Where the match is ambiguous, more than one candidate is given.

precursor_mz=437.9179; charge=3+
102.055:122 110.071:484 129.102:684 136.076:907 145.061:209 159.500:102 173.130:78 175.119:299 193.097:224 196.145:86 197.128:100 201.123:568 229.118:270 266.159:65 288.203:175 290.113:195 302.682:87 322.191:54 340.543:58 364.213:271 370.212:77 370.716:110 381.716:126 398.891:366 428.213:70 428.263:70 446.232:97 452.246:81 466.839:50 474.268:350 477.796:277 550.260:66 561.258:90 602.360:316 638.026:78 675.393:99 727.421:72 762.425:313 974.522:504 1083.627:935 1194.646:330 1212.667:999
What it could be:
* VEEVKPLEGRR - 0.99
PTMs: none
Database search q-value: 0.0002
Protein: Neural cell adhesion molecule L1-like protein (CHL1, O00533)
Position in protein: 460-470
Taxon: Homo sapiens
Measured neutral mass: 1310.732 Da
Residues whose order the peaks leave open: P6-R10
Annotated peaks: y1 at 175.119 | y6 at 727.421 | y6++ at 364.213 | y7++ at 428.263 | y8++ at 477.796 | y9 at 1083.627 | y10 at 1212.667 | b2 at 229.118 | a2 at 201.123 | imm(E) at 102.055

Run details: The sample material stems from Homo sapiens. Experimental condition: material: cerebrospinal fluid. The peptides come from proteins digested with trypsin. The spectra were recorded on Q Exactive. Where isotope peaks gave a fragment's charge, it was converted to its singly charged m/z.